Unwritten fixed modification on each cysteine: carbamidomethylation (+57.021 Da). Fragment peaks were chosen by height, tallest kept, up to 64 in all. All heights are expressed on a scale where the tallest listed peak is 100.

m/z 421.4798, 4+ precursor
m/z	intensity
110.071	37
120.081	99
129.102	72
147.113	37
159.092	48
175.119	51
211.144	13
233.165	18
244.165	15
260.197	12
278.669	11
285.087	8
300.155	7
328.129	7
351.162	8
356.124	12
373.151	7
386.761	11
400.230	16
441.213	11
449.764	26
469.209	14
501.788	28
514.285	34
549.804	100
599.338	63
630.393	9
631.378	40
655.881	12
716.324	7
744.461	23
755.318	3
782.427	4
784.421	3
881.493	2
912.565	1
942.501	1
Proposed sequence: WDAIVAEVKDRQPR, 99%
PTMs: none
Monoisotopic mass: 1681.8900 Da
Precursor error: +0.1 ppm
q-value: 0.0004
Source protein: Utrophin (UTRN, P46939)
Location: 2065-2078
Taxon: Homo sapiens
Precursor neutral mass: 1681.890 Da
Order not fixed by the main ion series: W1-A3, V8-D10, Q12-P13
Annotated peaks: 549.804 y(9)²⁺ | 599.338 y(10)²⁺ | 175.119 y(1) | 159.092 imm W | 514.285 y(8)²⁺ | 449.764 y(7)²⁺ | 400.230 y(3) | 655.881 y(11)²⁺ | 278.669 y(4)²⁺ | 300.155 internal DAI | 373.151 b(3) | 782.427 y(6)-NH3 | 881.493 y(7)-NH3

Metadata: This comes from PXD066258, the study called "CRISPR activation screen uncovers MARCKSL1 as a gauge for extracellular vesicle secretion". Origin (species): Homo sapiens. Digestion protease: trypsin. Fragmentation = HCD.